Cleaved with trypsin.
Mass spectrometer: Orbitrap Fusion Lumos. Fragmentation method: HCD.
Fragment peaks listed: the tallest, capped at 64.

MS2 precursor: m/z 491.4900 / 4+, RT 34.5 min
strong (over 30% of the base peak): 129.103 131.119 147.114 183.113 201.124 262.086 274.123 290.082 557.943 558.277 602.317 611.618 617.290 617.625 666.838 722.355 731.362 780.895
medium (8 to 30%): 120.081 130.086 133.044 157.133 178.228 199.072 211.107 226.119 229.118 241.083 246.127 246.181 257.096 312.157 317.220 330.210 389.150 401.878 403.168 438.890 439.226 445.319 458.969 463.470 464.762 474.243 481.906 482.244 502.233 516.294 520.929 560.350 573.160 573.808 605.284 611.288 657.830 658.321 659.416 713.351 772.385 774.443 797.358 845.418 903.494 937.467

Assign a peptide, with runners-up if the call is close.
LC(cam)EVEEGDKEDVDKAVK - very high

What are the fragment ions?
129.103 [y1-H2O+], 130.086 [y1-NH3+], 133.044 [imm(C(cam))], 147.114 [y1+], 201.124 [internal EV-CO], 211.107 [internal EV-H2O], 229.118 [internal EV], 246.127 [a2+], 246.181 [y2+], 262.086 [internal C(cam)E-CO], 274.123 [b2+], 290.082 [internal C(cam)E], 317.220 [y3+], 330.210 [y6++], 389.150 [internal C(cam)EV], 401.878 [y11+++], 403.168 [b3+], 445.319 [y4+], 474.243 [a4+], 502.233 [b4+], 516.294 [y9++], 520.929 [y14+++], 560.350 [y5+], 573.808 [y10++], 602.317 [y11++], 617.290 [y16+++], 617.625 [y16+++ M+1], 657.830 [y12-H2O++], 658.321 [y12-NH3++], 659.416 [y6+], 666.838 [y12++], 722.355 [y13-H2O++], 731.362 [y13++], 772.385 [y14-NH3++], 774.443 [y7+], 780.895 [y14++], 845.418 [y15++], 903.494 [y8+]

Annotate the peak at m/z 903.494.
mz=903.494; ion=y8+; description=the last 8 residues (EDVDKAVK), charge 1+